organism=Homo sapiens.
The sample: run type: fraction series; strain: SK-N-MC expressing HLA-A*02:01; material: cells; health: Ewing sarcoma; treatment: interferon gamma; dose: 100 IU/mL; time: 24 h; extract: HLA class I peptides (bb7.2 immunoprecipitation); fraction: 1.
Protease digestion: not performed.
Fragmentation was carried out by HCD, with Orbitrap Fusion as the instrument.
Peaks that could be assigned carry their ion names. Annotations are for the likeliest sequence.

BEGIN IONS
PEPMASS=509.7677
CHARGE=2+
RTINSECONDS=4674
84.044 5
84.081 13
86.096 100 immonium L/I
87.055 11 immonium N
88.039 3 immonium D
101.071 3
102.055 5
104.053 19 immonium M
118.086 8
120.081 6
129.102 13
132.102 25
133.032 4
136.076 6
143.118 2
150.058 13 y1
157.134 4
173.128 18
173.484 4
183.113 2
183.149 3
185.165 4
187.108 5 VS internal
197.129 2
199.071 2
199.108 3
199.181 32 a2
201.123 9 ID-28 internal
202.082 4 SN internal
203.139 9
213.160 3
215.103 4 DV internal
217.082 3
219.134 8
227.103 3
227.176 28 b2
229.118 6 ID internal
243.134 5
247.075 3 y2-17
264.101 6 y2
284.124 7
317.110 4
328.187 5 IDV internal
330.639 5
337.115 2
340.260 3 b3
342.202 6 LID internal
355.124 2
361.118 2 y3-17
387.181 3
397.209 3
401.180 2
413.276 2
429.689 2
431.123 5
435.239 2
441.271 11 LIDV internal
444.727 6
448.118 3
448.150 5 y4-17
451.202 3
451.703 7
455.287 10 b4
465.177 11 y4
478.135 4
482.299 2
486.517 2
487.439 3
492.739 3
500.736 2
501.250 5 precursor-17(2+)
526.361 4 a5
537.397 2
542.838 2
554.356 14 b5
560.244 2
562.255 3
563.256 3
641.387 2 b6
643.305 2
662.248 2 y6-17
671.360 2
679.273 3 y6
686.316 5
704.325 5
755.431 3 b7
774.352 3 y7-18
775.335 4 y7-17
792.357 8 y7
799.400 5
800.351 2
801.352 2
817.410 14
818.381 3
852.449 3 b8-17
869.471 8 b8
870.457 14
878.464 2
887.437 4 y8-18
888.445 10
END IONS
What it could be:
* ILIDVSNNM (99%)
PTMs: none; Calculated mass: 1017.5165 Da; Error: +4.3 ppm; Bond coverage: 7 of 8; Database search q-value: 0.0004; From protein: Metalloreductase STEAP2 (STEAP2, Q8NFT2); Protein positions: 112-120; Taxon: Homo sapiens; Observed mass: 1017.521 Da; Residues the ladder does not order: none